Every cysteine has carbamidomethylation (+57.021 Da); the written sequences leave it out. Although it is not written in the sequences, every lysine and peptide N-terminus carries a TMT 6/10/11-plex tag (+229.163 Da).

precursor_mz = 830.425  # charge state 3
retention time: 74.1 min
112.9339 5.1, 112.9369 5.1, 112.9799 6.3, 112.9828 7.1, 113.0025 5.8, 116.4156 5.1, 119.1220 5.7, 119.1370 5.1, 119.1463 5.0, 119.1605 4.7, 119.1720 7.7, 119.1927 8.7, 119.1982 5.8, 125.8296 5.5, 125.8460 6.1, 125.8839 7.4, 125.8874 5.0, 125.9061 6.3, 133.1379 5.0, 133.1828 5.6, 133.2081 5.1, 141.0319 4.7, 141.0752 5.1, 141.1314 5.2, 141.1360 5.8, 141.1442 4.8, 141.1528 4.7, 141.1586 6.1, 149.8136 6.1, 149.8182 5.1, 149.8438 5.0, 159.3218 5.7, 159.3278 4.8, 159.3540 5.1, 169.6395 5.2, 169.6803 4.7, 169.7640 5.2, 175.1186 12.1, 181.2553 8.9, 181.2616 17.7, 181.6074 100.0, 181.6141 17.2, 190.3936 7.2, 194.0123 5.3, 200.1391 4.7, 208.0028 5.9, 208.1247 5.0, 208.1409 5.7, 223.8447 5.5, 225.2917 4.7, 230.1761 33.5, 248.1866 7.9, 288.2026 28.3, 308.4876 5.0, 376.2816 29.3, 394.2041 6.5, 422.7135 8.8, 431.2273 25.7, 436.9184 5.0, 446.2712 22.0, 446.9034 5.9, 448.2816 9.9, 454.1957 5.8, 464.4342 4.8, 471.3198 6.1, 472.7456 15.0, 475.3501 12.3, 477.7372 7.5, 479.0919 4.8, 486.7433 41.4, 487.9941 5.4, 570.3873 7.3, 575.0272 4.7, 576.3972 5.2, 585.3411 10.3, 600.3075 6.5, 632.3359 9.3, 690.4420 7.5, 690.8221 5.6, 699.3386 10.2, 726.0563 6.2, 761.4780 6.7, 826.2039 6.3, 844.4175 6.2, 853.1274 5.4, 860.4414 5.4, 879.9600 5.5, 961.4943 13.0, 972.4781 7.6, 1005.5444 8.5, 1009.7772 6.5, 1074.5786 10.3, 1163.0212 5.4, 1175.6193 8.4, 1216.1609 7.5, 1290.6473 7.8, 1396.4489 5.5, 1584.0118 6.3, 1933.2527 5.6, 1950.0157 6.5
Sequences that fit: {"FAHSN[+0.9840]GQLNDTLTEVADGTLR": "95%"}
PTMs: deamidation on N5; Bond coverage: 14 of 20; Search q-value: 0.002; Protein match: NADPH:quinone oxidoreductase MdaB (mdaB, P0AEY7); Taxon: Escherichia coli; Measured neutral mass: 2488.253 Da
Explained peaks:
  175.1186 y1
  288.2026 y2
  394.2041 b5^2+
  422.7135 b6^2+
  446.2712 y4
  448.2816 b2
  472.7456 y9-NH3^2+
  477.7372 b7-H2O^2+
  486.7433 b7^2+
  585.3411 b3
  600.3075 b9^2+
  632.3359 y6
  699.3386 b11-H2O^2+
  844.4175 b6
  860.4414 y8
  961.4943 y9
  972.4781 b7
  1074.5786 y10
  1175.6193 y11
  1290.6473 y12

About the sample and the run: The origin of the sample is Escherichia coli. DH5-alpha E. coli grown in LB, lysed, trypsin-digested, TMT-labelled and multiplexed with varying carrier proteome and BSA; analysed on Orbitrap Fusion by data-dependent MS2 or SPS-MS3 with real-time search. The digestion used trypsin. Spectra from Orbitrap Fusion, fragmentation method HCD.